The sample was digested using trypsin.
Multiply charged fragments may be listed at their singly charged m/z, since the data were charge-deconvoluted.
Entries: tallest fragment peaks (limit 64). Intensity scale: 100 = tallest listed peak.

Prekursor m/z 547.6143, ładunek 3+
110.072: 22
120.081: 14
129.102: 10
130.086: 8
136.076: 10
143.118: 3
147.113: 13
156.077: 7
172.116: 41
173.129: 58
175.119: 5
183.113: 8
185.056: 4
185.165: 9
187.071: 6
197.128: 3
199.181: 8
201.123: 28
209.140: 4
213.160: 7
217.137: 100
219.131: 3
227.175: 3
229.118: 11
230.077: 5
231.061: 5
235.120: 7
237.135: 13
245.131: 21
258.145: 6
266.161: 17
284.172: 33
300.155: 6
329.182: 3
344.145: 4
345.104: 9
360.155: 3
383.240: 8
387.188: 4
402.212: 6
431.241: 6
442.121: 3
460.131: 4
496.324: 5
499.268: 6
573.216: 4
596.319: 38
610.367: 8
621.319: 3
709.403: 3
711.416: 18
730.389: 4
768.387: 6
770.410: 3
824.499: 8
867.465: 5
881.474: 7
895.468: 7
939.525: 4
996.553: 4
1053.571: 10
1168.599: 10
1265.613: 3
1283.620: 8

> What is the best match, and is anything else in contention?
1. MILDDGGDLTNLVHK (99%)

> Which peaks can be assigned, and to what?
147.113 [y1], 284.172 [y2], 383.240 [y3], 496.324 [y4], 610.367 [y5], 711.416 [y6], 824.499 [y7], 939.525 [y8], 996.553 [y9], 1053.571 [y10], 1168.599 [y11], 1283.620 [y12], 245.131 [b2], 129.102 [y1-18], 130.086 [y1-17], 266.161 [y2-18], 1265.613 [y12-18], 217.137 [a2], 230.077 [int(DGG)], 329.182 [int(LTN)], 344.145 [int(LDD)], 345.104 [int(DDGG)], 387.188 [int(GDLT)], 110.072 [imm(H)]

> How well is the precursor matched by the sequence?
Calculated m/z: 547.6153; error: -1.8 ppm.

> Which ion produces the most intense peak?
The peak at m/z 217.137 is assigned to a2, which represents the first 2 residues (MI), charge 1+, minus CO.

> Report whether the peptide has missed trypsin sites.
None were missed.